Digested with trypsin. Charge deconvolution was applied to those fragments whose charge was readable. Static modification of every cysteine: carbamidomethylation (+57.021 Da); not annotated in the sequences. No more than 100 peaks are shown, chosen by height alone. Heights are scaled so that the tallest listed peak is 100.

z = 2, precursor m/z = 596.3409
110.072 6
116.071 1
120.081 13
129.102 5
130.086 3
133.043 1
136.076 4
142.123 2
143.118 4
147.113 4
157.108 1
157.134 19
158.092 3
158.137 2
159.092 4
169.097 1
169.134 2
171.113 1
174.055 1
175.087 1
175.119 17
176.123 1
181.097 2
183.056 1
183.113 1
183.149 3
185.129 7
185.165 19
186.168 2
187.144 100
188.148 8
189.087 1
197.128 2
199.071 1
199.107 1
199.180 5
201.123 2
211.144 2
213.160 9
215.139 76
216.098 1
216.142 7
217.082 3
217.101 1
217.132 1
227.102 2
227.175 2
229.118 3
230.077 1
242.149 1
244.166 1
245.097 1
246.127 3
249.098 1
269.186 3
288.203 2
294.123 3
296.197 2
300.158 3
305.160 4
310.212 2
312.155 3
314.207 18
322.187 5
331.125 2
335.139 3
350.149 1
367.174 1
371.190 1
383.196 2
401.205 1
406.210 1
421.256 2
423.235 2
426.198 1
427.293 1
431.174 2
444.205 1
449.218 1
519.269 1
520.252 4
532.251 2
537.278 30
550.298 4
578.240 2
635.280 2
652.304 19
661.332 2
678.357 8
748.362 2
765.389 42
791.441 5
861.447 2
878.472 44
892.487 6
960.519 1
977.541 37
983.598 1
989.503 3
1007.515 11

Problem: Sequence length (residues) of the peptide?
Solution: 10 residues long.

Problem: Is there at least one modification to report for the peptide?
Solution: Negative.

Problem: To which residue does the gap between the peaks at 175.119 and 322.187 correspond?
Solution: Difference 147.068, in line with phenylalanine (F) (residue mass 147.068).

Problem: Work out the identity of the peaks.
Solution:
175.119	y1
322.187	y2
423.235	y3
537.278	y4
652.304	y5
765.389	y6
383.196	y6++
878.472	y7
977.541	y8
215.139	b2
314.207	b3
427.293	b4
157.108	y1-H2O
158.092	y1-NH3
305.160	y2-NH3
406.210	y3-NH3
519.269	y4-H2O
520.252	y4-NH3
635.280	y5-NH3
748.362	y6-NH3
861.447	y7-NH3
960.519	y8-NH3
197.128	b2-H2O
296.197	b3-H2O
187.144	a2
185.165	int LV-CO
199.180	int IL-CO
201.123	int LD-CO
213.160	int LV
216.098	int NT
227.175	int IL
229.118	int LD
230.077	int DN
331.125	int DNT
444.205	int LDNT
120.081	F immonium
176.123	y1 13C
186.168	int LV-CO 13C
188.148	a2 13C
216.142	b2 13C

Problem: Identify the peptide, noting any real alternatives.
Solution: TLVILDNTFR
Est. probability: 99%
Runners-up: none

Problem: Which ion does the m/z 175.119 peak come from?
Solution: What appears at m/z 175.119 is y1, namely the last residue (R), charge 1+.

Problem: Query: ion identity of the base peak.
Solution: m/z 187.144 is assigned as a2, that is, the first 2 residues (TL), charge 1+, minus CO.